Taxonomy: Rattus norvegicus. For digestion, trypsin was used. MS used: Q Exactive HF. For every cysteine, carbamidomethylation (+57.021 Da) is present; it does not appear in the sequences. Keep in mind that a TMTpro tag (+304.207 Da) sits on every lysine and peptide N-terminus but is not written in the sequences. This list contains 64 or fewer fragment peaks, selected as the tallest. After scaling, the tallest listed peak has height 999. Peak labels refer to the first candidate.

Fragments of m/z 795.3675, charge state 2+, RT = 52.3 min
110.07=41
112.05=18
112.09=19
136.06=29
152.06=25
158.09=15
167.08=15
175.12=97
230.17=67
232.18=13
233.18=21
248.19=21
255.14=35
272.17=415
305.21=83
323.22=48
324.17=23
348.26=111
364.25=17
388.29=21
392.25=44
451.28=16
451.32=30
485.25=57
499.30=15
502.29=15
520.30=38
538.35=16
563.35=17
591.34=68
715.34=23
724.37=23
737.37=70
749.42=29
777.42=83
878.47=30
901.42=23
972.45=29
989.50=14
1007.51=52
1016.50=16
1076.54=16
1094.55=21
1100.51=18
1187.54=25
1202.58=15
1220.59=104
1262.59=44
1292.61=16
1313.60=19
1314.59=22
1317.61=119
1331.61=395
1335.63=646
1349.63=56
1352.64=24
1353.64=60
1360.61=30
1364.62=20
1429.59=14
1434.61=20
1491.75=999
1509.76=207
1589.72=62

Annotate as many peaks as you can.
112.09 immonium R-NH3; 158.09 y1-NH3; 175.12 y1; 255.14 y2-NH3; 272.17 y2; 305.21 intact tag; 364.25 a1; 392.25 b1; 485.25 y5-H3PO4; 502.29 b2-H2O; 520.30 b2; 563.35 a3; 591.34 b3; 715.34 y7-H3PO4; 749.42 a4; 777.42 b4; 878.47 b5; 901.42 y8-H3PO4; 972.45 y9-H3PO4; 989.50 b6-H2O; 1007.51 b6; 1094.55 b7; 1100.51 y10-H3PO4; 1220.59 b9-H3PO4; 1589.72 precursor

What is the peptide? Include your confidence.
SQAWTESGS(+79.97)PR - very high